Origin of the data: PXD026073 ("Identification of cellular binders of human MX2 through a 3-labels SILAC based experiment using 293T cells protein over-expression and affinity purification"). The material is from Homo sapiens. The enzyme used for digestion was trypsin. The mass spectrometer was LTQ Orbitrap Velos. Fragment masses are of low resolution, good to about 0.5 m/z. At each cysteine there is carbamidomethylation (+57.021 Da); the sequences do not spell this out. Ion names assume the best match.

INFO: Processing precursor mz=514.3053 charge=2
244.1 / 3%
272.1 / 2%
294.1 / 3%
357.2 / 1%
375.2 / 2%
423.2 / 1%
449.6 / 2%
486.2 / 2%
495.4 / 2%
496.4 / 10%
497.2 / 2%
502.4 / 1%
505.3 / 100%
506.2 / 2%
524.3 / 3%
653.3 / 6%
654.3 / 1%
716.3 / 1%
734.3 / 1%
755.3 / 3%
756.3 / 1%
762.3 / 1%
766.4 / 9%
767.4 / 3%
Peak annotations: 294.1 -> y2 +LR[Label:13C(6)], 423.2 -> y3 +E, 524.3 -> y4 +T, 653.3 -> y5 +E, 766.4 -> y6 +I, 449.6 -> y7^2 +K[Label:2H(4)], 375.2 -> b3 +EK[Label:2H(4)]I, 734.3 -> b6 +ETE, 244.1 -> b2-H2O, 357.2 -> b3-H2O, 486.2 -> b4-H2O, 716.3 -> b6-H2O, 505.3 -> p-H2O^2, 654.3 -> y5 13C, 767.4 -> y6 13C
Interpretation: EK[Label:2H(4)]IETELR[Label:13C(6)] - 0.99
PTMs: a SILAC label on K2 and a heavy SILAC label on R8
Elemental formula: C37[13C]6H72[2H]4N12O16
Monoisotopic mass: 1026.5955 Da
Bonds covered: 6 of 7
From protein: 14-3-3 protein zeta/delta (YWHAZ, P63104)
Species: Homo sapiens